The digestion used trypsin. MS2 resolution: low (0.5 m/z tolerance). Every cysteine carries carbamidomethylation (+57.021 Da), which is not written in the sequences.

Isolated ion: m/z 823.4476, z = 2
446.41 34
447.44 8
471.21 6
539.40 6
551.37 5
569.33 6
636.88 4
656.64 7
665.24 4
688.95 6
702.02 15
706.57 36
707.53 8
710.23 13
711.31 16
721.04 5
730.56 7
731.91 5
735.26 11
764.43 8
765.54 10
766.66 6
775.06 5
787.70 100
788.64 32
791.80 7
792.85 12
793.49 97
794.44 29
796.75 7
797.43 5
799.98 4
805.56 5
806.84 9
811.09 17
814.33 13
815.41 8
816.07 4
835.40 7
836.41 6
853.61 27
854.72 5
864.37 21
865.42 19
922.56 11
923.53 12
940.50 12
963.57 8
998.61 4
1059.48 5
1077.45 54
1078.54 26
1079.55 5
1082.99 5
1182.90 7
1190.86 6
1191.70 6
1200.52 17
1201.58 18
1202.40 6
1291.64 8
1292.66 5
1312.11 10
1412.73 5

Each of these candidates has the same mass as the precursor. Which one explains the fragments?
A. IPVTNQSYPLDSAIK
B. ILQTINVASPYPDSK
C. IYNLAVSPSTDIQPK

Best fit: B

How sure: very high
Marked peaks: 793.49 [y7] | 1077.45 [y10] | 706.57 [y6] | 446.41 [y4] | 794.44 [y7 13C] | 853.61 [b8] | 1078.54 [y10 13C] | 864.37 [y8] | 1200.52 [b11] | 814.33 [parent-H2O++] | 923.53 [b9-NH3] | 940.50 [b9] | 922.56 [b9-H2O] | 765.54 [b7-NH3] | 707.53 [y6 13C] | 447.44 [y4 13C] | 1291.64 [y12] | 963.57 [y9] | 764.43 [b7-H2O] | 835.40 [b8-H2O] | 569.33 [b5] | 539.40 [y10++] | 551.37 [b5-H2O] | 1292.66 [y12 13C] | 854.72 [b8 13C] | 1412.73 [b13] | 1059.48 [y10-H2O]